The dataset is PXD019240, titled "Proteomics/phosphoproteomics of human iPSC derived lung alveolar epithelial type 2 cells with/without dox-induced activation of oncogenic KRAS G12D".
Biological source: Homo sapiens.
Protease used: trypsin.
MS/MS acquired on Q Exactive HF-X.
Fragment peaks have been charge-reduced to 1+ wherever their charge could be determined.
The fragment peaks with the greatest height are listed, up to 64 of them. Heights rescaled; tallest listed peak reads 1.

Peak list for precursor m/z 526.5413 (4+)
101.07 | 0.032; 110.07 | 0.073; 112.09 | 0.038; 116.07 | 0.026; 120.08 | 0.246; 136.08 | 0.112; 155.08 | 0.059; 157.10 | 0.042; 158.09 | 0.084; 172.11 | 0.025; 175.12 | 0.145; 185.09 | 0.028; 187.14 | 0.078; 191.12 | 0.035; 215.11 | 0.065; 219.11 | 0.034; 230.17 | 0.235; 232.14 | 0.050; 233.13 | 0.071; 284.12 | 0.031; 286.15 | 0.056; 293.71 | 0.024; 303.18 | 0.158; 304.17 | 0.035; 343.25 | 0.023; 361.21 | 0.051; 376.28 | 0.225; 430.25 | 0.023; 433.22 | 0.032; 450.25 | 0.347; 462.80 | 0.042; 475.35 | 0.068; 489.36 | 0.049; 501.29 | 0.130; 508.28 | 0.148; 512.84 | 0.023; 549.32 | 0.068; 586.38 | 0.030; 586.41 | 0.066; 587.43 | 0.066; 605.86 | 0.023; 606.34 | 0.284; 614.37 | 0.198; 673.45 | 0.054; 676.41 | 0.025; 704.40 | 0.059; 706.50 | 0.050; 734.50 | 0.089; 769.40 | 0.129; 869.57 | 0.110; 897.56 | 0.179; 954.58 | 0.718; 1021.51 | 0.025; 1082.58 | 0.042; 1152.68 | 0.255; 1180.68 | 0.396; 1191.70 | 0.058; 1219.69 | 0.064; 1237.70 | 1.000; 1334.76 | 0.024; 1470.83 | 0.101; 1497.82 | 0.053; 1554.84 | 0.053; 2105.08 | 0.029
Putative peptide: (+229.16)-K(+229.16)FYGPEGPYGVFAGR
Probability: 0.99
Close rivals: none found
Molecular formula: C95[13C]8H149N21[15N]2O24
Monoisotopic mass: 2102.1355 Da
Error: +0.3 ppm
Source protein: Membrane-associated progesterone receptor component 1 (PGRMC1, O00264)
Position in protein: 105-119
Organism: Homo sapiens
Neutral mass: 2102.136 Da
Residues the ladder does not order: P5-E6
Peak identities:
101.07 | 0.032 ?; 110.07 | 0.073 ?; 112.09 | 0.038 R-NH3 immonium; 116.07 | 0.026 ?; 120.08 | 0.246 F immonium; 136.08 | 0.112 Y immonium; 155.08 | 0.059 internal GP; 157.10 | 0.042 internal GV; 158.09 | 0.084 y1-NH3; 172.11 | 0.025 ?; 175.12 | 0.145 y1; 185.09 | 0.028 ?; 187.14 | 0.078 ?; 191.12 | 0.035 internal FA-CO; 215.11 | 0.065 y2-NH3; 219.11 | 0.034 internal FA; 230.17 | 0.235 cleaved tag; 232.14 | 0.050 y2; 233.13 | 0.071 ?; 284.12 | 0.031 internal GPE; 286.15 | 0.056 y3-NH3; 293.71 | 0.024 ?; 303.18 | 0.158 y3; 304.17 | 0.035 internal GVF; 343.25 | 0.023 ?; 361.21 | 0.051 ?; 376.28 | 0.225 ?; 430.25 | 0.023 ?; 433.22 | 0.032 y4-NH3; 450.25 | 0.347 y4; 462.80 | 0.042 ?; 475.35 | 0.068 ?; 489.36 | 0.049 ?; 501.29 | 0.130 ?; 508.28 | 0.148 ?; 512.84 | 0.023 ?; 549.32 | 0.068 y5; 586.38 | 0.030 ?; 586.41 | 0.066 ?; 587.43 | 0.066 b1; 605.86 | 0.023 ?; 606.34 | 0.284 y6; 614.37 | 0.198 ?; 673.45 | 0.054 ?; 676.41 | 0.025 ?; 704.40 | 0.059 ?; 706.50 | 0.050 a2; 734.50 | 0.089 b2; 769.40 | 0.129 y7; 869.57 | 0.110 a3; 897.56 | 0.179 b3; 954.58 | 0.718 b4; 1021.51 | 0.025 ?; 1082.58 | 0.042 ?; 1152.68 | 0.255 a6; 1180.68 | 0.396 b6; 1191.70 | 0.058 ?; 1219.69 | 0.064 b7-H2O; 1237.70 | 1.000 b7; 1334.76 | 0.024 b8; 1470.83 | 0.101 ?; 1497.82 | 0.053 b9; 1554.84 | 0.053 b10; 2105.08 | 0.029 ?